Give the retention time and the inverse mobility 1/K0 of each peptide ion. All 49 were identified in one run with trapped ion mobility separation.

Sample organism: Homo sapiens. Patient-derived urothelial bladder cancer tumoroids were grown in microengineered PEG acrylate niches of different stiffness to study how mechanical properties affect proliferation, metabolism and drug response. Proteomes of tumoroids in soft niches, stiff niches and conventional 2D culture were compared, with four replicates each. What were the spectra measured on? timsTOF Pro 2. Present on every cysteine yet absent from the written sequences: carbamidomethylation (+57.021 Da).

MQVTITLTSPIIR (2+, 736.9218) RT 36.2 min; 1/K0 = 0.990
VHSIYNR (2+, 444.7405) RT 7.1 min; 1/K0 = 0.766
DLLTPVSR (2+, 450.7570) RT 23.6 min; 1/K0 = 0.800
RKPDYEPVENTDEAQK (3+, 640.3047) RT 8.4 min; 1/K0 = 0.818
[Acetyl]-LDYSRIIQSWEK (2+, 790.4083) RT 31.1 min; 1/K0 = 1.045
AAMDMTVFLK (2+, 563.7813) RT 35.3 min; 1/K0 = 0.859
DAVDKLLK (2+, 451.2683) RT 18.0 min; 1/K0 = 0.789
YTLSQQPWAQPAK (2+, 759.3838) RT 24.8 min; 1/K0 = 0.972
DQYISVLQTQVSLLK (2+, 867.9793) RT 39.4 min; 1/K0 = 1.090
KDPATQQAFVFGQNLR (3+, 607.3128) RT 27.6 min; 1/K0 = 0.847
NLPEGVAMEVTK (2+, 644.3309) RT 25.5 min; 1/K0 = 0.893
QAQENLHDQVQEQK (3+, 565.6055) RT 7.4 min; 1/K0 = 0.797
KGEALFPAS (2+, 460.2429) RT 21.1 min; 1/K0 = 0.761
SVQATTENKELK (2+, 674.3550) RT 6.9 min; 1/K0 = 0.959
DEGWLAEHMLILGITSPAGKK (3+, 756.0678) RT 39.6 min; 1/K0 = 0.969
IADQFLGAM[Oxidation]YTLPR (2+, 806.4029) RT 27.0 min; 1/K0 = 1.044
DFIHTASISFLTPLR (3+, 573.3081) RT 40.5 min; 1/K0 = 0.854
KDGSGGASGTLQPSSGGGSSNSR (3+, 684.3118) RT 6.3 min; 1/K0 = 0.810
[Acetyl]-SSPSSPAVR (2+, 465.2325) RT 8.8 min; 1/K0 = 0.780
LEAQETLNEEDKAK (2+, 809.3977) RT 11.3 min; 1/K0 = 1.060
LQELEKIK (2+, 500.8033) RT 17.1 min; 1/K0 = 0.817
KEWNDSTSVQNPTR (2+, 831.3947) RT 10.8 min; 1/K0 = 0.998
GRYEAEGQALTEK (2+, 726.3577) RT 10.5 min; 1/K0 = 0.960
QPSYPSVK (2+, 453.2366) RT 11.4 min; 1/K0 = 0.796
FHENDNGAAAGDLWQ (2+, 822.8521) RT 25.2 min; 1/K0 = 1.001
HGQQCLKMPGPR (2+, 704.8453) RT 11.9 min; 1/K0 = 0.957
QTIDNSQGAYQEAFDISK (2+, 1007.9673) RT 27.7 min; 1/K0 = 1.115
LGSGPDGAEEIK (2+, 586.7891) RT 12.6 min; 1/K0 = 0.849
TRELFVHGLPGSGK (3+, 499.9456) RT 19.0 min; 1/K0 = 0.776
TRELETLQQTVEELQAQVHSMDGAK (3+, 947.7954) RT 40.2 min; 1/K0 = 1.100
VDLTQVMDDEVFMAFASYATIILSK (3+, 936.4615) RT 42.5 min; 1/K0 = 1.117
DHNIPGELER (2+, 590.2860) RT 14.1 min; 1/K0 = 0.853
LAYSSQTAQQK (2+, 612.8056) RT 8.4 min; 1/K0 = 0.883
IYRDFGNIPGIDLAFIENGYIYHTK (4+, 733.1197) RT 40.8 min; 1/K0 = 0.945
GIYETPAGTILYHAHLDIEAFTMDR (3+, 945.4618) RT 42.0 min; 1/K0 = 1.001
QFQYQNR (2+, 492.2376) RT 9.9 min; 1/K0 = 0.801
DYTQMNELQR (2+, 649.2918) RT 18.5 min; 1/K0 = 0.902
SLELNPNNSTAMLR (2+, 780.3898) RT 28.0 min; 1/K0 = 0.998
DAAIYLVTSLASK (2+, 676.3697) RT 38.7 min; 1/K0 = 0.990
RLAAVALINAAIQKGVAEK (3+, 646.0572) RT 35.5 min; 1/K0 = 0.917
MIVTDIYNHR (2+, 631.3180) RT 22.0 min; 1/K0 = 0.921
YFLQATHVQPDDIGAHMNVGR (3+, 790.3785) RT 27.7 min; 1/K0 = 0.948
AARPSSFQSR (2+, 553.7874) RT 6.2 min; 1/K0 = 0.828
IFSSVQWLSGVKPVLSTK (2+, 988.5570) RT 36.3 min; 1/K0 = 1.199
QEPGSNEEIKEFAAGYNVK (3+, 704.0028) RT 25.1 min; 1/K0 = 0.907
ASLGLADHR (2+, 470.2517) RT 10.7 min; 1/K0 = 0.798
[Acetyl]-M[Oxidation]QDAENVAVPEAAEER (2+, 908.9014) RT 22.7 min; 1/K0 = 1.068
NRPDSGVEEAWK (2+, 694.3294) RT 13.7 min; 1/K0 = 0.924
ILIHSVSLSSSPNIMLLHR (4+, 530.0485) RT 32.4 min; 1/K0 = 0.825